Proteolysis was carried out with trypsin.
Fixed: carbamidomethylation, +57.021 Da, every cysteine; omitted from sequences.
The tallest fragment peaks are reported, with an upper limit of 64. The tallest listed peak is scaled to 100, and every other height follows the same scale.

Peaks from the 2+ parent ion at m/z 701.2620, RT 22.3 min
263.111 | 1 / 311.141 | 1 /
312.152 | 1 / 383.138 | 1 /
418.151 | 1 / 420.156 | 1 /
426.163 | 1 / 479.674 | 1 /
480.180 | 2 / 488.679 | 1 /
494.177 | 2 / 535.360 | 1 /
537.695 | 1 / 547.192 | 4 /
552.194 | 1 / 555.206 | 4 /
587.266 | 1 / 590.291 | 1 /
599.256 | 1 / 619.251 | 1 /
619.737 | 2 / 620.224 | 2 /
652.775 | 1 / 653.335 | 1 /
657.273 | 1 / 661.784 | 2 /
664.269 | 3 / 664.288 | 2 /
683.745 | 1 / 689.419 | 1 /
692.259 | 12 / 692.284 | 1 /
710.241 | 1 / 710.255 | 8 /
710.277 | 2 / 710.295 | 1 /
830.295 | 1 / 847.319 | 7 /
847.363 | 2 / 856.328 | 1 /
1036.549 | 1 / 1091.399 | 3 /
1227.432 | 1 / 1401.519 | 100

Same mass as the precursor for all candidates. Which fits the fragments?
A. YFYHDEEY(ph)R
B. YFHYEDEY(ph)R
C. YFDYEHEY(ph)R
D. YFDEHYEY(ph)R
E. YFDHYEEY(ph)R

Option D, YFDEHYEY(ph)R.

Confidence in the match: 99%
Fragment assignments:
  311.141 b2
  418.151 y2
  426.163 b3
  479.674 y6-H2O++
  488.679 y6++
  547.192 y3
  555.206 b4
  619.737 y8++
  664.269 a5
  692.259 b5
  710.255 y4
  830.295 y5-NH3
  847.319 y5
  1091.399 y7
  1401.519 precursor